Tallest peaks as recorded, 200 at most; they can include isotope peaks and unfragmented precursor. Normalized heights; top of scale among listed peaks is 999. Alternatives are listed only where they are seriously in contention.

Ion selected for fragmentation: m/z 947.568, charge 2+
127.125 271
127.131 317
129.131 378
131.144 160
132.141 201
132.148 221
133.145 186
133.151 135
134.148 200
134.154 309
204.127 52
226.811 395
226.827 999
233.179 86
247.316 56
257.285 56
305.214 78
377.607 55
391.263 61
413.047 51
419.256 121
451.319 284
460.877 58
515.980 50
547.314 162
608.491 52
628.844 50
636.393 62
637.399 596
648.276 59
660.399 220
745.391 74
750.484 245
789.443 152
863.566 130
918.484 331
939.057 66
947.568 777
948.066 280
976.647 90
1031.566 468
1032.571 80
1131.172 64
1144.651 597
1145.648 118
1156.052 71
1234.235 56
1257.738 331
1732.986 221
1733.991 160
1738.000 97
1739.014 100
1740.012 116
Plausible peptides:
  [TMTpro]-NQLEELLIWK[TMTpro] - 0.99
Mods: a TMTpro tag on the N-terminus and a TMTpro tag on K10; Elemental formula: C76[13C]14H146N16[15N]4O23; Calculated mass: 1893.1221 Da; Bonds covered: 9 of 9; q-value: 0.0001; Species: Bdellovibrio bacteriovorus; Order not shown by the fragments: none
Peak identities: y1 (451.319); y2 (637.399); y3 (750.484); y4 (863.566); y5 (976.647); b1 (419.256); b2 (547.314); b3 (660.399); b4 (789.443); b5 (918.484); b6 (1031.566); b7 (1144.651); b8 (1257.738); a1 (391.263); p-NH3^2 (939.057); p^2 (947.568); intact tag (305.214); reporter ion (127.125); reporter ion (127.131); reporter ion (129.131); reporter ion (131.144); reporter ion (132.141); reporter ion (132.148); reporter ion (133.145); reporter ion (133.151); reporter ion (134.148); reporter ion (134.154); p^2 M+1 (948.066); b6 M+1 (1032.571); b7 M+1 (1145.648)

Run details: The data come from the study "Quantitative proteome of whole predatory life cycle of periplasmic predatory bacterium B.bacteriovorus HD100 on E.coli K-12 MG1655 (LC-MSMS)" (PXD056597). The sample originates from Bdellovibrio bacteriovorus HD100. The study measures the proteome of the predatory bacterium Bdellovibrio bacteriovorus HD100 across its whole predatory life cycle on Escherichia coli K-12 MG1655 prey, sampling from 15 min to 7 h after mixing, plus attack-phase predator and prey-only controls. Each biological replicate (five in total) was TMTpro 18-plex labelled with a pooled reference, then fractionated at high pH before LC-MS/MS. Digestion was done with trypsin. Acquired on Orbitrap Fusion Lumos.